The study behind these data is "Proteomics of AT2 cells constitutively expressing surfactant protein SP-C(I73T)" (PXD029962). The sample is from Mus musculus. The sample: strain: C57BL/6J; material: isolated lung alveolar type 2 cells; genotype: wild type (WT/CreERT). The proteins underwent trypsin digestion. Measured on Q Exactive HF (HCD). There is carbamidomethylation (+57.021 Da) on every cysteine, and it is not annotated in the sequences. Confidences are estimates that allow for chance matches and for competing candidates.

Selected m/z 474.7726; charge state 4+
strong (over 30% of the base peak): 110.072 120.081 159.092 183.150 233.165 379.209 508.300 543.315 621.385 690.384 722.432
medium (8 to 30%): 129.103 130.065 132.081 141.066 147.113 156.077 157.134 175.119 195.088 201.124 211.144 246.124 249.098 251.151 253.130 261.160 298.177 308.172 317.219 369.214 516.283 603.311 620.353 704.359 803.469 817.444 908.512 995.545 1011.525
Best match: LQHIQAPLSWTLVRPH
Probability: 99%
Other candidates: none
PTMs: none
Molecular formula: C88H138N26O21
Calculated mass: 1895.0530 Da
Mass error: +4.4 ppm
Share of listed intensity explained: 36%
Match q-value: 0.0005
Species: Mus musculus
Precursor neutral mass: 1895.061 Da
Termini: one end was not made by the enzyme
Annotation:
156.077	y1
253.130	y2
508.300	y4
621.385	y5
722.432	y6
908.512	y7
995.545	y8
379.209	b3
620.353	b5
298.177	internal-PLS
369.214	internal-APLS
110.072	Imm-H
159.092	Imm-W